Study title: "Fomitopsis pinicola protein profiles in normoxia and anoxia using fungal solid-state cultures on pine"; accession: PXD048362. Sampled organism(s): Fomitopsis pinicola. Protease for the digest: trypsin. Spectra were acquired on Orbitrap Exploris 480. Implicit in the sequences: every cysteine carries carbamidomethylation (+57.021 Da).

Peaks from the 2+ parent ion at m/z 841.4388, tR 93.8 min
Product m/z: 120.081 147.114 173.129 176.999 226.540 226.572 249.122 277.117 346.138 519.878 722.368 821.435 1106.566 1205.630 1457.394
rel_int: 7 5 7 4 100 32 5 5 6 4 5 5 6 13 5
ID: EFSIVADVVSDYPLK (probable, 90%)
PTMs: none; Theoretical neutral mass: 1680.8611 Da; Error: +1.2 ppm; Matched intensity: 27%; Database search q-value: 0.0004; From protein: alcohol dehydrogenase (FOMPIDRAFT_1032108, S8FFE8); Position in protein: 18-32; Neutral mass: 1680.863 Da; Residues whose order the peaks leave open: E1-F2, S3-I4, A6-V8, S10-L14
Ion assignments: 147.114 -> y1; 722.368 -> y6; 821.435 -> y7; 1106.566 -> y10; 1205.630 -> y11; 277.117 -> b2; 346.138 -> b3-H2O; 249.122 -> a2; 120.081 -> immonium F